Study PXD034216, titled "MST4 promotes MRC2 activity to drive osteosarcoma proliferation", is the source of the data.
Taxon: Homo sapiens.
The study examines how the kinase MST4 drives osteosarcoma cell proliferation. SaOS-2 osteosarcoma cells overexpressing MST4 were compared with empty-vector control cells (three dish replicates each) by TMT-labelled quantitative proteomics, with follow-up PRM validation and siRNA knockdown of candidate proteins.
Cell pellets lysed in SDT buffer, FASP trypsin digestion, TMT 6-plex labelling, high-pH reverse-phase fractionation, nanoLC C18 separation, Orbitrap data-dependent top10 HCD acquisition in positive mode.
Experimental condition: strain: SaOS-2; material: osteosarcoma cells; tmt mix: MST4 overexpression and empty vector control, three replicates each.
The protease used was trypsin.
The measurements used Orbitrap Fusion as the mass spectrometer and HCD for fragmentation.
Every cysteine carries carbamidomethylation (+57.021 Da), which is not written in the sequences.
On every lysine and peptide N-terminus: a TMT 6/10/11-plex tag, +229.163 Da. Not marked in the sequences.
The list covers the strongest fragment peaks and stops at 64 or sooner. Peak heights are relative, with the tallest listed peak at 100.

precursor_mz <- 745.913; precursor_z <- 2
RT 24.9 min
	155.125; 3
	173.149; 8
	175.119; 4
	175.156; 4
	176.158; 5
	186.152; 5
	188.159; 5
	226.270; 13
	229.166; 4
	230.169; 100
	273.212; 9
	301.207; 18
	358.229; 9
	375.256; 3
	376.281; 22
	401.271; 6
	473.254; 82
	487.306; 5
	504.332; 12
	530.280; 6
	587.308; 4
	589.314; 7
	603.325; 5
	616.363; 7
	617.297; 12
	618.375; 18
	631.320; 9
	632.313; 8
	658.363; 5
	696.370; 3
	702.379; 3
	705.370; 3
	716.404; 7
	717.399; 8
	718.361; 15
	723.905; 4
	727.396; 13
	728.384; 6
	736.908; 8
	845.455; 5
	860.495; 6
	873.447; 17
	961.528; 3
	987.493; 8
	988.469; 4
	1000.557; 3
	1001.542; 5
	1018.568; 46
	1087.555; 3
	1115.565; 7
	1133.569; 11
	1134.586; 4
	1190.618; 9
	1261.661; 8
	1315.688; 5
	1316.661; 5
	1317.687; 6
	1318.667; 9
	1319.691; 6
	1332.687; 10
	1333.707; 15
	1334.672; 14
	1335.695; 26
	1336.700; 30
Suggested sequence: AGN[Deamidated]GTLENQK
How sure: confident, 99%
PTMs: deamidation on N3
Elemental formula: C57[13C]8H109N15[15N]2O22
Theoretical neutral mass: 1489.8142 Da
Share of listed intensity explained: 54%
Bond coverage: 8 of 9
From protein: Nuclear factor of activated T-cells 5 (NFAT5, O94916)
Location: 250-259
Precursor neutral mass: 1489.811 Da
Order taken from the database: L6-E7
Peak identities:
mz,ion
230.17,whole tag
473.25,b3
1018.57,y7
301.21,b1
618.38,y3
873.45,b7
504.33,y2
631.32,b5
358.23,b2
273.21,a1
1190.62,y9
736.91,prec-H2O²⁺
987.49,b8
1115.57,b9
860.50,y5
530.28,b4
603.33,a5
845.46,a7
487.31,y2-NH3
1001.54,y7-NH3
587.31,y9-NH3²⁺
1000.56,y7-H2O
1087.56,a9